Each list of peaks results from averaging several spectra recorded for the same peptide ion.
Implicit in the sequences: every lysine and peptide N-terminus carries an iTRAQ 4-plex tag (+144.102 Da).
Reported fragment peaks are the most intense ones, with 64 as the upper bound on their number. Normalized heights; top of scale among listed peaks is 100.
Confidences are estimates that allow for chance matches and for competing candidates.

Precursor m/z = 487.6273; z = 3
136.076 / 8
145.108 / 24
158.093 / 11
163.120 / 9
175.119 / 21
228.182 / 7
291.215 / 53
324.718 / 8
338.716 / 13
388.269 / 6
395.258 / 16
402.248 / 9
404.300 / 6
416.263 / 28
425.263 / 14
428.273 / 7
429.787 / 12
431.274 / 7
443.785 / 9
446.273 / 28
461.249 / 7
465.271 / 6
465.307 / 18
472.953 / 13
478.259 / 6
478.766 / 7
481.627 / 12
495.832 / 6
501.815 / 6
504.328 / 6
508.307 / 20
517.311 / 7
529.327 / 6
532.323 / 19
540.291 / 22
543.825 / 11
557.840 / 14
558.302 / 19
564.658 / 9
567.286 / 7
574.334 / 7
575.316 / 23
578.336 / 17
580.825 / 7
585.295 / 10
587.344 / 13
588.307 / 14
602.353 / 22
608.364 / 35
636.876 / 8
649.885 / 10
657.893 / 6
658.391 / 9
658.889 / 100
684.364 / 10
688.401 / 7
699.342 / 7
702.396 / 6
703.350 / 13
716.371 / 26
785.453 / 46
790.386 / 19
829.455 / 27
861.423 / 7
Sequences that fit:
* TTGKPIEASIR | 99%
Modified residues: only the fixed ones
Formula: C58[13C]6H113N17[15N]2O19
Theoretical neutral mass: 1459.8602 Da
Matched intensity: 33%
Backbone bonds with an ion: 10 of 10
Marked peaks:
  785.453 y7
  608.364 y10++
  446.273 y4
  145.108 cleaved tag
  575.316 y5
  175.119 y1
  508.307 b7++
  578.336 b9-H2O++
  557.840 y9++
  587.344 b9++
  338.716 b4++
  481.627 precursor-H2O+++
  543.825 b8++
  158.093 y1-NH3
  443.785 b6++
  688.401 y6
  431.274 internal TGK
  529.327 y8++

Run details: The origin of the sample is Plasmodium falciparum. Fragmented by HCD.